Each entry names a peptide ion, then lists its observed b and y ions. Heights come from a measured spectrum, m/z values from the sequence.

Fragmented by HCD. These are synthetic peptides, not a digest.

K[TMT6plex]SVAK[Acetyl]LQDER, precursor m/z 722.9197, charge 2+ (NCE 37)
#1 175.12	36.0 [y1]
#2 304.16	100.0 [y2]
#3 393.26	5.0 [b5++]
#4 419.19	5.0 [y3]
#5 445.30	6.0 [b2]
#6 449.80	4.0 [b6++]
#7 544.37	11.0 [b3]
#8 615.40	15.0 [b4]
#9 785.51	27.0 [b5]
#10 830.44	4.0 [y6]
#11 898.59	17.0 [b6]
#12 901.47	4.0 [y7]
#13 1026.65	6.0 [b7]
#14 1141.68	36.0 [b8]
#15 1270.72	9.0 [b9]

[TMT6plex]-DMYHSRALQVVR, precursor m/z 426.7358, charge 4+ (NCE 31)
#1 175.12	19.0 [y1]
#2 274.19	14.0 [y2]
#3 340.50	5.0 [b6+++]
#4 345.20	38.0 [b1]
#5 355.88	30.0 [y9+++]
#6 364.18	3.0 [b7+++]
#7 373.26	22.0 [y3]
#8 388.68	5.0 [b4++]
#9 401.88	4.0 [b8+++]
#10 410.24	3.0 [y10+++]
#11 421.27	5.0 [y7++]
#12 432.20	1.0 [b5++]
#13 444.56	10.0 [b9+++]
#14 453.92	5.0 [y11+++]
#15 464.79	100.0 [y8++]
#16 476.24	55.0 [b2]
#17 501.31	10.0 [y4]
#18 510.25	3.0 [b6++]
#19 533.32	71.0 [y9++]
#20 545.77	5.0 [b7++]
#21 602.31	9.0 [b8++]
#22 614.40	2.0 [y5]
#23 614.85	10.0 [y10++]
#24 639.30	30.0 [b3]
#25 666.34	9.0 [b9++]
#26 680.37	2.0 [y11++]
#27 685.44	4.0 [y6]
#28 715.87	2.0 [b10++]

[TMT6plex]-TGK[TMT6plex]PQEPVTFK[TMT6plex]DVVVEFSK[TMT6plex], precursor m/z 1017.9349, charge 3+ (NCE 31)
#1 376.28	25.0 [y1]
#2 463.31	12.5 [y2]
#3 610.38	25.0 [y3]
#4 739.42	25.0 [y4]
#5 745.50	50.0 [b3]
#6 838.49	25.0 [y5]
#7 879.02	12.5 [y11++]
#8 937.56	25.0 [y6]
#9 951.08	25.0 [b11++]
#10 977.08	62.5 [y13++]
#11 1008.59	100.0 [b12++]
#12 1036.62	37.5 [y7]
#13 1058.12	37.5 [b13++]
#14 1099.65	37.5 [b6]
#15 1107.66	37.5 [b14++]
#16 1151.65	12.5 [y8]
#17 1154.15	62.5 [y16++]
#18 1157.19	25.0 [b15++]
#19 1221.71	25.0 [b16++]
#20 1295.77	12.5 [b8]

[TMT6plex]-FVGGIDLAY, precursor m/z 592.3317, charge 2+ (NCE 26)
#1 182.08	11.0 [y1]
#2 253.12	10.0 [y2]
#3 377.24	1.0 [b1]
#4 476.31	3.0 [b2]
#5 533.33	2.0 [b3]
#6 590.35	12.0 [b4]
#7 703.43	7.0 [b5]
#8 818.46	100.0 [b6]
#9 931.55	26.0 [b7]
#10 1002.58	14.0 [b8]

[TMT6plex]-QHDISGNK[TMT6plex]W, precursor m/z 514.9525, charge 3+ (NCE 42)
#1 248.15	41.0 [b2++]
#2 305.66	100.0 [b3++]
#3 358.23	51.0 [b1]
#4 362.20	3.0 [b4++]
#5 405.72	2.0 [b5++]
#6 434.23	2.0 [b6++]
#7 495.29	24.0 [b2]
#8 562.36	16.0 [y2]
#9 610.31	66.0 [b3]
#10 676.40	7.0 [y3]
#11 723.40	2.0 [b4]
#12 733.42	18.0 [y4]
#13 810.43	1.0 [b5]
#14 820.45	28.0 [y5]
#15 867.45	1.0 [b6]
#16 933.54	2.0 [y6]
#17 981.50	1.0 [b7]

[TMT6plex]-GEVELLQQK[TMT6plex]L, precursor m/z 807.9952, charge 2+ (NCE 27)
#1 287.19	10.0 [b1]
#2 416.23	27.0 [b2]
#3 489.36	18.0 [y2]
#4 515.30	18.0 [b3]
#5 617.42	16.0 [y3]
#6 644.35	39.0 [b4]
#7 742.45	100.0 [b9++]
#8 745.48	35.0 [y4]
#9 757.43	27.0 [b5]
#10 858.56	20.0 [y5]
#11 870.51	35.0 [b6]
#12 971.65	21.0 [y6]
#13 998.57	16.0 [b7]
#14 1126.63	13.0 [b8]
#15 1199.76	12.0 [y8]

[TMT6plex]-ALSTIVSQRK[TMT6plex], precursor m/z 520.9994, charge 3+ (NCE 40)
#1 266.69	2.0 [y2++]
#2 301.21	24.0 [b1]
#3 330.72	3.0 [y3++]
#4 374.24	3.0 [y4++]
#5 376.28	40.0 [y1]
#6 414.29	14.0 [b2]
#7 480.31	3.0 [y6++]
#8 501.32	17.0 [b3]
#9 530.84	4.0 [y7++]
#10 593.36	5.0 [b9++]
#11 602.37	100.0 [b4]
#12 630.90	17.0 [y9++]
#13 715.46	32.0 [b5]
#14 747.47	6.0 [y4]
#15 814.52	8.0 [b6]
#16 846.54	8.0 [y5]
#17 901.56	3.0 [b7]
#18 959.62	5.0 [y6]
#19 1029.61	3.0 [b8]
#20 1060.67	5.0 [y7]
#21 1147.70	6.0 [y8]